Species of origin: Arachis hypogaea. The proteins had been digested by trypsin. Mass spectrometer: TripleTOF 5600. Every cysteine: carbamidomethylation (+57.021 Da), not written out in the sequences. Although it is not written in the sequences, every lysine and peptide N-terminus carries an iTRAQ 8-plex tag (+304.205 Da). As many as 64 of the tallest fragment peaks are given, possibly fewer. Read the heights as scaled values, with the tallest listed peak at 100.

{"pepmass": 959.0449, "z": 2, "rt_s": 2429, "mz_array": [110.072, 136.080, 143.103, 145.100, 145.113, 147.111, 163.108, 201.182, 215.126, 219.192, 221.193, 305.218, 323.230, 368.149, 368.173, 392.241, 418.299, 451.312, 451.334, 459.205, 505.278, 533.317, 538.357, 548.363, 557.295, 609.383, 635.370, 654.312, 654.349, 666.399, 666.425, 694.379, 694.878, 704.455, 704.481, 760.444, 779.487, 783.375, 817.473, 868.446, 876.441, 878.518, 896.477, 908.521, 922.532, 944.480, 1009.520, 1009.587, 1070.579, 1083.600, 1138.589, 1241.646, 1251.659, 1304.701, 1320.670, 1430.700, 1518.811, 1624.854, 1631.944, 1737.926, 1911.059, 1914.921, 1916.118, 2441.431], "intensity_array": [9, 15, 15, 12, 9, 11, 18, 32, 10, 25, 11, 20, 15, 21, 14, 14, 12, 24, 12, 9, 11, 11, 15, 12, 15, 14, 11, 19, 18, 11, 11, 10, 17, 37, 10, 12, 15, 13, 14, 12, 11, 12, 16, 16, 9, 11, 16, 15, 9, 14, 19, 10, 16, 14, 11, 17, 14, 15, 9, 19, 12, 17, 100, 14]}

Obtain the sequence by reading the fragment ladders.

For the precursor at m/z 959.0449 in charge state 2+, the neutral mass is 1916.075 Da.

y ions in order from the C-terminus, measured from water plus a proton (19.018):
y1 451.312: +432.294 = K(+304.21)
y3 666.399: +215.087 = a mass that would fit N + T, or Q + S
y4 779.487: +113.088 = L/I
y5 908.521: +129.034 = E
MH+ minus the last y ion: 1008.56 = an open gap

The b ladder begins at 1.007 (a proton) and is read from the N-terminus:
b1 392.241: +391.234 = S with the terminal +304.21
b3 654.349: +262.108 = a mass that would fit D + F
b4 783.375: +129.026 = E
b5 896.477: +113.102 = L/I
b7 1138.589: +242.112 = a mass that would fit E + L/I, or N + Q
b8 1251.659: +113.070 = L/I
Interval from the last b ion to the full peptide (MH+ less H2O): 647.41 = an open gap

From b 896.477, y 908.521 and the neutral mass: 113.09 = L/I

The steps fix S<262.108>ELLEL<215.087>K, where a mass stands for residues that they leave open. L stands for leucine or isoleucine, which have the same mass.

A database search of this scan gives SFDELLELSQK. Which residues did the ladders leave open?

Gap 262.108 -> FD (262.095)
Gap 215.087 -> SQ (215.091)
Calculated mass 1916.072 Da; observed 1916.075 Da.

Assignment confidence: 0.99
Matched peaks: 451.312: y1; 1138.589: b7; 654.349: b3; 1251.659: b8; 896.477: b5; 908.521: y5; 779.487: y4; 392.241: b1; 783.375: b4; 666.399: y3; 1320.670: b9-H2O